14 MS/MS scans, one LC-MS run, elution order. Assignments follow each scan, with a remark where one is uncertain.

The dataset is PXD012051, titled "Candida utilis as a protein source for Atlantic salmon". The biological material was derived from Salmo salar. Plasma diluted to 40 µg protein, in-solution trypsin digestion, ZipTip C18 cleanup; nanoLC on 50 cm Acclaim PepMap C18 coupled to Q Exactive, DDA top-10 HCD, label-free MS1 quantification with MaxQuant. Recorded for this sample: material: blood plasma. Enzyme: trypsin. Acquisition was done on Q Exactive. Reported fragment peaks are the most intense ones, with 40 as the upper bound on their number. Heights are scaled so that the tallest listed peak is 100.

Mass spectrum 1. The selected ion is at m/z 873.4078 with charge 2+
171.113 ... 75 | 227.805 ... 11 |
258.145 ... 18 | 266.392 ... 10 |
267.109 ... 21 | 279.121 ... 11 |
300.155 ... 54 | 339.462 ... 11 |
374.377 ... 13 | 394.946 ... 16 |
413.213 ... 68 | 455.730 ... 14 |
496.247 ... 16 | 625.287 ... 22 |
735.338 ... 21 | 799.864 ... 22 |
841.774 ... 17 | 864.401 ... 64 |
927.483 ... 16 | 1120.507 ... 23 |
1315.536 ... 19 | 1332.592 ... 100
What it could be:
- GLELNYC(+57.02)RNPDHEK at M+1 (prob. 85%)
- something else (prob. 15%)
Calculated monoisotopic mass: 1743.7999 Da | Explained intensity: 79% | Bond coverage: 6 of 13 | Protein match: Plasminogen (LOC106571394, A0A1S3MAB2) | Species: Salmo salar | Residues whose order the peaks leave open: G1-L2, L4-N9, P10-D11
Annotation:
413.213,y3
625.287,y5
171.113,b2
300.155,b3
1120.507,b9
1332.592,b11
735.338,b12^2
799.864,b13^2
258.145,y2-18
1315.536,y10-17
864.401,prec-17^2
267.109,internal HE

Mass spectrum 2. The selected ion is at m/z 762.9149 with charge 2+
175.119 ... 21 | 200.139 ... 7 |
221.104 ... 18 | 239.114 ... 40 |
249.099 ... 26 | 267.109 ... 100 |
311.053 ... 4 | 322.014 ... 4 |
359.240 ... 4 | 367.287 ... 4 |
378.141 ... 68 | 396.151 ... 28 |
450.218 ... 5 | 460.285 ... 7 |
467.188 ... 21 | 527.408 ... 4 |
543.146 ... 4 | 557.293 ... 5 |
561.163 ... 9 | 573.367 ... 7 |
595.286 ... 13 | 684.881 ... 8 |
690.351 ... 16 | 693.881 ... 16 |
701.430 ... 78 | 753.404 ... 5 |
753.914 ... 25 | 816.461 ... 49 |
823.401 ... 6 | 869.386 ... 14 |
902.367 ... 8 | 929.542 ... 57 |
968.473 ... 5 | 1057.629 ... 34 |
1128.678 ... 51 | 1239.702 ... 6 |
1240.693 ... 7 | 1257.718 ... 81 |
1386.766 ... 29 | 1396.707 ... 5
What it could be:
- HEEAKIDQLTLAR at M+1 (prob. 99%)
Calculated monoisotopic mass: 1522.8104 Da | Explained intensity: 87% | Bond coverage: 11 of 12 | Protein match: LOW QUALITY PROTEIN: complement C3 (LOC106586139, A0A1S3PMF1) | Species: Salmo salar | Residues whose order the peaks leave open: L11-A12
Annotation:
175.119,y1
359.240,y3
460.285,y4
573.367,y5
701.430,y6
816.461,y7
929.542,y8
1057.629,y9
1128.678,y10
1257.718,y11
1386.766,y12
693.881,y12^2
267.109,b2
396.151,b3
467.188,b4
595.286,b5
823.401,b7
1239.702,y11-18
1240.693,y11-17
684.881,y12-18^2
249.099,b2-18
378.141,b3-18
690.351,b6-18
239.114,a2
753.404,prec-18^2
200.139,internal AK

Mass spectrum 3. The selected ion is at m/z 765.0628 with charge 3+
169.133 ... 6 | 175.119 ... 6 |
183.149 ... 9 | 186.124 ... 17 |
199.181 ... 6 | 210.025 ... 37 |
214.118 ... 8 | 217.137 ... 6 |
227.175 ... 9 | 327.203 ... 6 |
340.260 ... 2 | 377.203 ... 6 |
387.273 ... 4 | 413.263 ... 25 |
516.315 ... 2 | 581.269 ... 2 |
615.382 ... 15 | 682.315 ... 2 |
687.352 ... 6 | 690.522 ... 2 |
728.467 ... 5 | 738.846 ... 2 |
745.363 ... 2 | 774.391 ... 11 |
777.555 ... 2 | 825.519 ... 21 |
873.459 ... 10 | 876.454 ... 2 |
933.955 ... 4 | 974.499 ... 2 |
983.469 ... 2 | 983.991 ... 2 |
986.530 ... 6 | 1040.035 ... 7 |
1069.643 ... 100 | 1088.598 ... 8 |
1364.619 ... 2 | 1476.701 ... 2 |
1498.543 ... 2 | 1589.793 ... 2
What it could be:
- NVLVTLYERDEENNLLTEK at M+1 (prob. 85%)
- something else (prob. 15%)
Calculated monoisotopic mass: 2291.1645 Da | Explained intensity: 16% | Bond coverage: 6 of 18 | Residues whose order the peaks leave open: N1-V2, T5-Y7, E8-R9, D10-L16, T17-K19
Annotation:
377.203,y3
745.363,y12^2
933.955,y15^2
1040.035,y17^2
214.118,b2
327.203,b3
1088.598,b9
186.124,a2

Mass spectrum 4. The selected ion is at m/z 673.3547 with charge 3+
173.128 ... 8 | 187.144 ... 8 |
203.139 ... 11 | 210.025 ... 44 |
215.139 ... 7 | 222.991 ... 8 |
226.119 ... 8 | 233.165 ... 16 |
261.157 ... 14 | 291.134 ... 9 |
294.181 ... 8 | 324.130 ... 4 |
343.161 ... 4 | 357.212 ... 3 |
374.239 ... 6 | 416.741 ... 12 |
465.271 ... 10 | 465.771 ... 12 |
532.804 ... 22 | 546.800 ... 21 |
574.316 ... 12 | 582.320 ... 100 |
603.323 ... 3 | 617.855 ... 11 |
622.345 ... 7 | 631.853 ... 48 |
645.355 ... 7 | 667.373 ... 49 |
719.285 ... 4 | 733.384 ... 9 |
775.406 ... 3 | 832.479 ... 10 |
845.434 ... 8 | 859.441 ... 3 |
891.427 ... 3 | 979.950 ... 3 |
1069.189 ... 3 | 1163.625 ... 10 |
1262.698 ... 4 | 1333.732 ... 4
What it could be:
- RLPHLTNPYAVAMTSYAL (prob. 90%)
Calculated monoisotopic mass: 2017.0455 Da | Explained intensity: 55% | Bond coverage: 7 of 17 | Residues whose order the peaks leave open: R1-N7, M13-Y16, A17-L18
Annotation:
203.139,y2
832.479,b7
416.741,b7^2
465.271,b8^2
546.800,b9^2
1163.625,b10
582.320,b10^2
1262.698,b11
631.853,b11^2
1333.732,b12
667.373,b12^2
187.144,internal LT-28
215.139,internal LT

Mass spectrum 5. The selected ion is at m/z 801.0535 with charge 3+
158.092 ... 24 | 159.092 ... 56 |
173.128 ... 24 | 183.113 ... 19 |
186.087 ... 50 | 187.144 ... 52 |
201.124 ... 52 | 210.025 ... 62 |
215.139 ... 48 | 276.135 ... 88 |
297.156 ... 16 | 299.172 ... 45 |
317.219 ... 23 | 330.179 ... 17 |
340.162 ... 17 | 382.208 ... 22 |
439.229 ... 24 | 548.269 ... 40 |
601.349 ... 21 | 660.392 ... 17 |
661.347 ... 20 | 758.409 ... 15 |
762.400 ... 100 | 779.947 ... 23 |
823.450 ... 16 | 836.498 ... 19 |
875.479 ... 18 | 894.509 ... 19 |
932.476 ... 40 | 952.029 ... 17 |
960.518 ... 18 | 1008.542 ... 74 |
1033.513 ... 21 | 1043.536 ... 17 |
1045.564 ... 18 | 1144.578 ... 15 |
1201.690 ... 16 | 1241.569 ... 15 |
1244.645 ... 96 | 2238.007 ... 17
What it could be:
- LSFQVAWN(+0.98)M(+15.99)NTMHYTIEGLK at M+1 (prob. 25%)
- LSFQVAWNM(+15.99)N(+0.98)TMHYTIEGLK at M+1 (prob. 20%)
- LSFQVAWNM(+15.99)NTMHYTIEGLK at M+2 (prob. 20%)
- LSFQVAWNMNTM(+15.99)HYTIEGLK at M+2 (prob. 15%)
- something else (prob. 20%)
Annotation (top candidate):
317.219,y3
660.392,y6
823.450,y7
960.518,y8
201.124,b2
183.113,b2-18
330.179,b3-18
173.128,a2
159.092,imm(W)

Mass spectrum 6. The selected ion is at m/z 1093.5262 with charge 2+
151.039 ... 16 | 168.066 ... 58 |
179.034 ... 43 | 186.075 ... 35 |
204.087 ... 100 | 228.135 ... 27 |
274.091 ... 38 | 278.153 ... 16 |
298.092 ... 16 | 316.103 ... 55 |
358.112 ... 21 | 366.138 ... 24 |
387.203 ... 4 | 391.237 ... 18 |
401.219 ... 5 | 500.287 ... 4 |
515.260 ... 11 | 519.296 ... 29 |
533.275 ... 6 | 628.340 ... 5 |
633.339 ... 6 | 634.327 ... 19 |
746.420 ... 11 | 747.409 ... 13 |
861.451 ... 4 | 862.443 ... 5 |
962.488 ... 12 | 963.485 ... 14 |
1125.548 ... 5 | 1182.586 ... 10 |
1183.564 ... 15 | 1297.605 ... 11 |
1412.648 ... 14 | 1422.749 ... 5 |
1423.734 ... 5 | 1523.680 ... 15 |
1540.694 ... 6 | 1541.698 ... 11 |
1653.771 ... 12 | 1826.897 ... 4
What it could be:
- GFVQTIQDNGYTDIN(+0.98)GALMK (prob. 80%)
- GFVQTIQDN(+0.98)GYTDINGALMK (prob. 15%)
Protein match: Inter-alpha-trypsin inhibitor heavy chain H3 (LOC106565822, A0A1S3LD30) | Species: Salmo salar
Annotation (top candidate):
278.153,y2
391.237,y3
519.296,y5
634.327,y6
747.409,y7
862.443,y8
963.485,y9
1183.564,y11
1297.605,y12
1412.648,y13
1540.694,y14
1653.771,y15
533.275,b5
1523.680,y14-17
515.260,b5-18
628.340,b6-18
1541.698,y14 iso1

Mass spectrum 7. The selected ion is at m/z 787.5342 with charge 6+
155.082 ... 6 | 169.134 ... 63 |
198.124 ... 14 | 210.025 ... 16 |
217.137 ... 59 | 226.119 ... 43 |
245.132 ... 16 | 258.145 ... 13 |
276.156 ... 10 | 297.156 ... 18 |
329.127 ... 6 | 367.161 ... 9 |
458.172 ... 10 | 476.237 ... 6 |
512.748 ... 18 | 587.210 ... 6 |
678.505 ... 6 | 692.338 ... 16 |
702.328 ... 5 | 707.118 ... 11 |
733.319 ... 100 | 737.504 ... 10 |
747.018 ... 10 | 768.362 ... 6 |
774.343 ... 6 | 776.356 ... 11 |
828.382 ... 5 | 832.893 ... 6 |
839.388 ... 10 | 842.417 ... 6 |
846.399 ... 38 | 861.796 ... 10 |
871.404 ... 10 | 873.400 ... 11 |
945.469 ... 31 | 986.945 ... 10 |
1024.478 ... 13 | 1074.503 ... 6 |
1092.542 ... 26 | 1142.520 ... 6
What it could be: unassigned

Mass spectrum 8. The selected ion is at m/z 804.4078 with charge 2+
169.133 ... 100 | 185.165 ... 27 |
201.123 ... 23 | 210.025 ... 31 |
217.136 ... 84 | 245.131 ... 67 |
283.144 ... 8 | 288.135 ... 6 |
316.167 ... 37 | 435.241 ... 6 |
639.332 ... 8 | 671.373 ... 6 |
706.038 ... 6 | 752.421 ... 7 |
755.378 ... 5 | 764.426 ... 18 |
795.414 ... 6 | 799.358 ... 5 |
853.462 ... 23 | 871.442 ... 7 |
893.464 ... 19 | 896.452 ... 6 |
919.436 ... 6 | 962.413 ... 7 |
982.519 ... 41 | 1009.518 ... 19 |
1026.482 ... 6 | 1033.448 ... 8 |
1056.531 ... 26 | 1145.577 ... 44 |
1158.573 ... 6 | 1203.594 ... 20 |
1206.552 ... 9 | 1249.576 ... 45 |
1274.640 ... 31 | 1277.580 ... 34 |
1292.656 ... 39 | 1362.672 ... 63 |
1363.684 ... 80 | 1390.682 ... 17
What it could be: unidentified

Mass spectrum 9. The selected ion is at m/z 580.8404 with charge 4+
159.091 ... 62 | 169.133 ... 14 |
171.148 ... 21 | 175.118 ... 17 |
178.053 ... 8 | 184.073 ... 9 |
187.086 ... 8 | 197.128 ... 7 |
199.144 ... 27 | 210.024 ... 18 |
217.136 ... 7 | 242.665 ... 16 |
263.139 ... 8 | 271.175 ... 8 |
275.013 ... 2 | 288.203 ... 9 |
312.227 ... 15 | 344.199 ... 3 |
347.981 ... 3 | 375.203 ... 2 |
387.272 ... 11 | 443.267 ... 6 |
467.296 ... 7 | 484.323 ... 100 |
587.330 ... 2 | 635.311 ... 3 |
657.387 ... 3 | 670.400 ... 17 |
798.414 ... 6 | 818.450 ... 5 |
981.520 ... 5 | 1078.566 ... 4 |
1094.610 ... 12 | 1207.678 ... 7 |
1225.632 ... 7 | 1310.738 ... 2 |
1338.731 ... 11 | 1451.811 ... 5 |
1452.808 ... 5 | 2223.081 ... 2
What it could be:
- VVIMLYKRN(+0.98)GITFLWPVLR at M+1 (prob. 90%)
Calculated monoisotopic mass: 2318.3337 Da | Explained intensity: 70% | Bond coverage: 8 of 18 | Protein match: Inter-alpha-trypsin inhibitor heavy chain H3 isoform X1 (LOC106565161, A0A1S3L906) | Species: Salmo salar | Residues whose order the peaks leave open: L5-L14
Annotation:
175.118,y1
288.203,y2
387.272,y3
484.323,y4
242.665,y4^2
670.400,y5
199.144,b2
312.227,b3
443.267,b4
271.175,y2-17
467.296,y4-17
171.148,a2
169.133,internal PV-28
197.128,internal PV
344.199,internal VIM
159.091,imm(W)

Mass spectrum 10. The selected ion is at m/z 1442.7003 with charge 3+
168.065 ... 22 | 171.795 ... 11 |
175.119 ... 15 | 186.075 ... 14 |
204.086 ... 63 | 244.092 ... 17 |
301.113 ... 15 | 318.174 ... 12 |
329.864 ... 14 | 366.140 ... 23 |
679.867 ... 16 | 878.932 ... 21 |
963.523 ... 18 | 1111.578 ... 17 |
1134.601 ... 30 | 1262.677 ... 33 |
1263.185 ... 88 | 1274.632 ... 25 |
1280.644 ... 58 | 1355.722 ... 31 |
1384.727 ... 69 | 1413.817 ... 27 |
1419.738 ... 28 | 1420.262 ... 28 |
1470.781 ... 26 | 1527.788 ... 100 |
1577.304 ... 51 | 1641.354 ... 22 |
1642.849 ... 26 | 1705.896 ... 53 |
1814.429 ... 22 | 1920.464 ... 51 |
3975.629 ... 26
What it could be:
- DQGADPDTDQEVNTAGWGSLN(+0.98)NLGSRPDKLQELVIAVMNR at M+1 (prob. 45%)
- DQGADPDTDQEVNTAGWGSLNN(+0.98)LGSRPDKLQELVIAVMNR at M+1 (prob. 40%)
- something else (prob. 15%)
Protein match: trypsin (LOC101448046, M4V2E4) | Species: Salmo salar
Annotation (top candidate):
175.119,y1
1413.817,y12
963.523,y17^2
1134.601,y20^2
1263.185,y23^2
1384.727,y25^2
1420.262,y26^2
1470.781,y27^2
1527.788,y28^2
1577.304,y29^2
1705.896,y31^2
244.092,b2
301.113,b3

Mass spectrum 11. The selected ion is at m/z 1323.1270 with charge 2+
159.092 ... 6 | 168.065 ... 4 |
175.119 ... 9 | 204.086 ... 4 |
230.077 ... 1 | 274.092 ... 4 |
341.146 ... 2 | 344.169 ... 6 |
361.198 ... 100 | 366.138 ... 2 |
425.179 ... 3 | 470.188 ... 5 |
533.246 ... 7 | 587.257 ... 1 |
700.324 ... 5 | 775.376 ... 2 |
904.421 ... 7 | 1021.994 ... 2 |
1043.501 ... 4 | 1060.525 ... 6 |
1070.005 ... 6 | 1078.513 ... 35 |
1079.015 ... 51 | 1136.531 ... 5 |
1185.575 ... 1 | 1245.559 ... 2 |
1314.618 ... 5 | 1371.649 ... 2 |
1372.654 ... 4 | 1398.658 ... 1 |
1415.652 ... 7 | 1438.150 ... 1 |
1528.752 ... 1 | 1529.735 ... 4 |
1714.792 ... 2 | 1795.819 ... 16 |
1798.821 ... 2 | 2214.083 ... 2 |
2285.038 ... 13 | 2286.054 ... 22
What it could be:
- IGGFN(+0.98)NYFWIGLSDRELEGDWR (prob. 85%)
- something else (prob. 15%)
Calculated monoisotopic mass: 2644.2347 Da | Explained intensity: 81% | Bond coverage: 7 of 21 | Residues whose order the peaks leave open: I1-N5, N6-D14, L17-E18, G19-D20
Annotation:
175.119,y1
361.198,y2
533.246,y4
775.376,y6
904.421,y7
1060.525,y8
1078.513,y17^2
2285.038,b20
344.169,y2-17
1043.501,y8-17
1245.559,y10-17
1415.652,y12-17
1528.752,y13-17
1070.005,y17-17^2
1314.618,prec-17^2
230.077,internal N(+0.98)N
425.179,internal NYF
159.092,imm(W)
1079.015,y17^2 iso1
2286.054,b20 iso1

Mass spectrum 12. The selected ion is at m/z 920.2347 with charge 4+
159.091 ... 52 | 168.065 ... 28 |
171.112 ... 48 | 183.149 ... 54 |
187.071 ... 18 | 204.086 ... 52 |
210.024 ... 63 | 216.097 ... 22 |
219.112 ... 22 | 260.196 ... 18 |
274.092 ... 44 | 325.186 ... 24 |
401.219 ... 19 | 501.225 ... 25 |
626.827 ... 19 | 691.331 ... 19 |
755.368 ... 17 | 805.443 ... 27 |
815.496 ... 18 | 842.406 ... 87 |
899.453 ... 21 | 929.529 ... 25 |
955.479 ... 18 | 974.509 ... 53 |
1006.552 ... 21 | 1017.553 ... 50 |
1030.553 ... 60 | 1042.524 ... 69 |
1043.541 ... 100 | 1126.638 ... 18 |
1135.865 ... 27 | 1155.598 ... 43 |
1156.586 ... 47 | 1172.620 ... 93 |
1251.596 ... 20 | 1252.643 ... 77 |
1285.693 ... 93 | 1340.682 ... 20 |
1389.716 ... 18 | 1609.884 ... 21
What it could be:
- FALSLFKQLAQGKPSESNIFMSPISISSAFAMTK at M+1 (prob. 60%)
- something else (prob. 40%)
Annotation:
755.368,y7
842.406,y8
955.479,y9
1042.524,y10
1155.598,y11
1252.643,y12
626.827,y12^2
219.112,b2
1030.553,b19^2
401.219,b4-18

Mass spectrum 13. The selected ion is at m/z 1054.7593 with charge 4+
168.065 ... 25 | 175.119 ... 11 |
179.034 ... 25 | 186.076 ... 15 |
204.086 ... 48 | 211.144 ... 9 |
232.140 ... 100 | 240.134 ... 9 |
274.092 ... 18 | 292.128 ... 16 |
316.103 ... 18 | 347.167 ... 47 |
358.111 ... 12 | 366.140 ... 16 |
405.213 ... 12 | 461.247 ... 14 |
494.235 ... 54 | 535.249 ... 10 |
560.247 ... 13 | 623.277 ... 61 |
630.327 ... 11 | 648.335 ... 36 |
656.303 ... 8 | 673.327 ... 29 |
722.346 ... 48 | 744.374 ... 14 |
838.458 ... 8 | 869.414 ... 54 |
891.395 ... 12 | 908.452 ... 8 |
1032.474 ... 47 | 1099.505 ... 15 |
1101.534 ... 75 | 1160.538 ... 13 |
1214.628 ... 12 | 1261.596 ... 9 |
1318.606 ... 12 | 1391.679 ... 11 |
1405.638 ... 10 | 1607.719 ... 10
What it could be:
- YNEKLPYGNQLALYQILEASTAQSDSGTQYFVEFN(+0.98)GR (prob. 90%)
Calculated monoisotopic mass: 4215.0073 Da | Explained intensity: 63% | Bond coverage: 14 of 36 | Protein match: Kininogen-1 (LOC106613935, A0A1S3T6N2) | Species: Salmo salar | Residues whose order the peaks leave open: Y1-K4, P6-Y7, G8-D25, G27-T28
Annotation:
175.119,y1
232.140,y2
347.167,y3
494.235,y4
623.277,y5
722.346,y6
869.414,y7
1032.474,y8
1160.538,y9
1318.606,y11
1405.638,y12
535.249,b4
648.335,b5
908.452,b7
630.327,b5-18
744.374,b13-17^2
211.144,internal LP
292.128,internal YQ
405.213,internal LYQ
560.247,internal PYGNQ
673.327,internal PYGNQL

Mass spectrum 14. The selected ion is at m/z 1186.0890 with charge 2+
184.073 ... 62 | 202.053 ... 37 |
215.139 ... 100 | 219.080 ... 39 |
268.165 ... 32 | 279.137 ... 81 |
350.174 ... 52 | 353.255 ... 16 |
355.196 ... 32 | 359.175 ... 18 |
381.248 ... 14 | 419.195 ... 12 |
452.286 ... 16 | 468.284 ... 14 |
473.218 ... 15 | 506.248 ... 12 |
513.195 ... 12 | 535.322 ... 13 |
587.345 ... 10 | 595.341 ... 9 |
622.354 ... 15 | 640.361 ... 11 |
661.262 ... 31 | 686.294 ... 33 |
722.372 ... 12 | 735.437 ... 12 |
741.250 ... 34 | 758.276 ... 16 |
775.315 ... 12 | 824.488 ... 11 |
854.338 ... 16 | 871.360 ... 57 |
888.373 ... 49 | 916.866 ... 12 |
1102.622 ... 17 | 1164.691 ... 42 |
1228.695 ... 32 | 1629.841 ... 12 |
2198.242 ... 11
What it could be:
- ANTENMNIFFSPLGIATSLAM(+15.99)L (prob. 90%)
Calculated monoisotopic mass: 2370.1600 Da | Explained intensity: 56% | Bond coverage: 7 of 21 | Protein match: Alpha-1-antitrypsin homolog (LOC106608112, A0A1S3SAE4) | Species: Salmo salar | Residues whose order the peaks leave open: A1-M6, F9-S11, P12-I15, A16-L19, M21-L22
Annotation:
279.137,y2
350.174,y3
722.372,y7
1102.622,y11
661.262,b6
775.315,b7
888.373,b8
215.139,y2-64
513.195,b5-17
758.276,b7-17
871.360,b8-17
268.165,internal PLG
355.196,internal SPLG
359.175,internal MNI
381.248,internal PLGI
419.195,internal SLAM(+15.99)
452.286,internal PLGIA
473.218,internal NMNI